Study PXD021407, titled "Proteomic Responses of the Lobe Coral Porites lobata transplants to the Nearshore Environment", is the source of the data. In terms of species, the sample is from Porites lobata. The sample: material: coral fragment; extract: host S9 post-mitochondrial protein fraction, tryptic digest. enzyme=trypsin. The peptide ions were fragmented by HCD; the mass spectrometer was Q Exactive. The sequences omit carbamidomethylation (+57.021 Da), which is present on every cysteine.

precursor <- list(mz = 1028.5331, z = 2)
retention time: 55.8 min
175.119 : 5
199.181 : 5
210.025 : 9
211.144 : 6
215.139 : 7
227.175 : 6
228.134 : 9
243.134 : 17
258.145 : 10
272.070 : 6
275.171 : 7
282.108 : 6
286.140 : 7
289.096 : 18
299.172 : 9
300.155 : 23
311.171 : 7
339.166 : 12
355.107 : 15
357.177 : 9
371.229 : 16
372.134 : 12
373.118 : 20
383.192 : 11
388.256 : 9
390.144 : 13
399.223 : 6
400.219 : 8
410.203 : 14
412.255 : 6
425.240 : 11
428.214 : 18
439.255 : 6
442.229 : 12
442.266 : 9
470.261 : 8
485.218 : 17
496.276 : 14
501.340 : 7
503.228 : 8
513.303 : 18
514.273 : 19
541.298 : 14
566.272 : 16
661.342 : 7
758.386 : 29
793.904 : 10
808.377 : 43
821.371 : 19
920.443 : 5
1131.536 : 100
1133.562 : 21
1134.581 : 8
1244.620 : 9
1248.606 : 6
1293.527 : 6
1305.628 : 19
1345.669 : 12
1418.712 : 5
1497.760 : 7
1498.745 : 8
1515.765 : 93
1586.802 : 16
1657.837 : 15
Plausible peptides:
1) LEGVAAPLGDSSENSQLLQK: 0.99
PTMs: none; Monoisotopic mass: 2055.0484 Da; Explained intensity: 44%; Cleavages seen: 11 of 19; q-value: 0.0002; Neutral mass: 2055.052 Da; Residues the ladder does not order: L1-E2, D10-Q16, Q19-K20
Fragment ions: 275.171 (y2), 388.256 (y3), 501.340 (y4), 1248.606 (y11), 1305.628 (y12), 1418.712 (y13), 1515.765 (y14), 758.386 (y14^2+), 1586.802 (y15), 793.904 (y15^2+), 1657.837 (y16), 243.134 (b2), 300.155 (b3), 399.223 (b4), 470.261 (b5), 541.298 (b6), 258.145 (y2-NH3), 371.229 (y3-NH3), 1497.760 (y14-H2O), 1498.745 (y14-NH3), 215.139 (a2), 442.266 (a5), 513.303 (a6), 228.134 (int GVA), 286.140 (int EGV), 299.172 (int GVAA), 357.177 (int EGVA), 383.192 (int PLGD)